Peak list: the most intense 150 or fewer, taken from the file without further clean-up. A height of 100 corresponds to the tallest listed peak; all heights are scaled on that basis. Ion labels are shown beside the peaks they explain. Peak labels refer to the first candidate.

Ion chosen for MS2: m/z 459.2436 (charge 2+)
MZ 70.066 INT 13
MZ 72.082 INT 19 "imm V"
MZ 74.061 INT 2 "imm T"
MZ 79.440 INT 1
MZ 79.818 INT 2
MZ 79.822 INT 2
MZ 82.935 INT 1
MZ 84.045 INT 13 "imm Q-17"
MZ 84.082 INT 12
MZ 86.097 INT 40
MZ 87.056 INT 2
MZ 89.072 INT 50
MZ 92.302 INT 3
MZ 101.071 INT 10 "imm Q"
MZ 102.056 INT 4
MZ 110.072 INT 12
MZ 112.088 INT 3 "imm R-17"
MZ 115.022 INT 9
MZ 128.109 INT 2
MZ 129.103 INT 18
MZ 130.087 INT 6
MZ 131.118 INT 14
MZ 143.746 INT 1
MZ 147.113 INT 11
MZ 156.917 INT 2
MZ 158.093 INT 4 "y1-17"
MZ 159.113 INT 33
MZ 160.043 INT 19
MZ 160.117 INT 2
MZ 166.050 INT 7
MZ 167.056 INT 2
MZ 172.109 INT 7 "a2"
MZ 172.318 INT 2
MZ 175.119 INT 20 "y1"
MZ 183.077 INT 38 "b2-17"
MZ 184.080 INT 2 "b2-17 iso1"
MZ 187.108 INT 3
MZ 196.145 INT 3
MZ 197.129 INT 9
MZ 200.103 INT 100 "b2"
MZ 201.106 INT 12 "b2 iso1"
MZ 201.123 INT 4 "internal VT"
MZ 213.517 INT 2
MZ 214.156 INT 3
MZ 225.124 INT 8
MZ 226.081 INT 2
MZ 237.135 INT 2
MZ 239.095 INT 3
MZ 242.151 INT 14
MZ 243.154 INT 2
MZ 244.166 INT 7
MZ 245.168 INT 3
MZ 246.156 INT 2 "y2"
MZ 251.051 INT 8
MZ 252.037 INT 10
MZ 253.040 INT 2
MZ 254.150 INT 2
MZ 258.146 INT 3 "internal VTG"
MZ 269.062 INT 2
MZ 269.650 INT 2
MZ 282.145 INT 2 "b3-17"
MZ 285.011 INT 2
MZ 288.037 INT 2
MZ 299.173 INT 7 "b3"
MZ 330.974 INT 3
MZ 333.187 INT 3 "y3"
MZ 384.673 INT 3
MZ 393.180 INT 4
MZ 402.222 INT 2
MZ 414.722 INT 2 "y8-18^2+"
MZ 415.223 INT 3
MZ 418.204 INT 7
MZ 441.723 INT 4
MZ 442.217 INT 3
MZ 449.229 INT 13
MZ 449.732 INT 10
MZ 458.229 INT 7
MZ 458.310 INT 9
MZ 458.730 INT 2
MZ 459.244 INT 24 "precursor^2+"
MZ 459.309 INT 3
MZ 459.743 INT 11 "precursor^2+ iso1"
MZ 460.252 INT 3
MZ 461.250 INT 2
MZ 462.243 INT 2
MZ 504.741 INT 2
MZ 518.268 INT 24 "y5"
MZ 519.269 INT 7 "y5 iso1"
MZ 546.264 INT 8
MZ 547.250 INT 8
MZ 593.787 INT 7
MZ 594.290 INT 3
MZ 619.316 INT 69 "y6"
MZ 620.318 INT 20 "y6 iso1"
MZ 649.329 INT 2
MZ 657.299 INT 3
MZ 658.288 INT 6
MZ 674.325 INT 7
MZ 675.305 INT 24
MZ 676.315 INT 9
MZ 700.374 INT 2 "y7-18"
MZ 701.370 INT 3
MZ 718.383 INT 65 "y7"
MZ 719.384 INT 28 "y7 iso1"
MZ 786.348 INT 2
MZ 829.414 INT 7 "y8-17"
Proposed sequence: AQVTGQSAR, near certain
Bonds covered: 6 of 8
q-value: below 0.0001
Species: Mus musculus
Measured neutral mass: 916.473 Da
Order taken from the database: A1-Q2, G5-Q6

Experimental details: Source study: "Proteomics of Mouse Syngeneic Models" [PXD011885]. The sample comes from Mus musculus. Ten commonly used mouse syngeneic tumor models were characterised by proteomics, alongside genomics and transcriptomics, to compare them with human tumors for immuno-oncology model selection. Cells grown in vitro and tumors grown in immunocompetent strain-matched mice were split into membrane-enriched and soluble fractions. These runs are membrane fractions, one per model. enzyme=trypsin. Acquired on Q Exactive with HCD.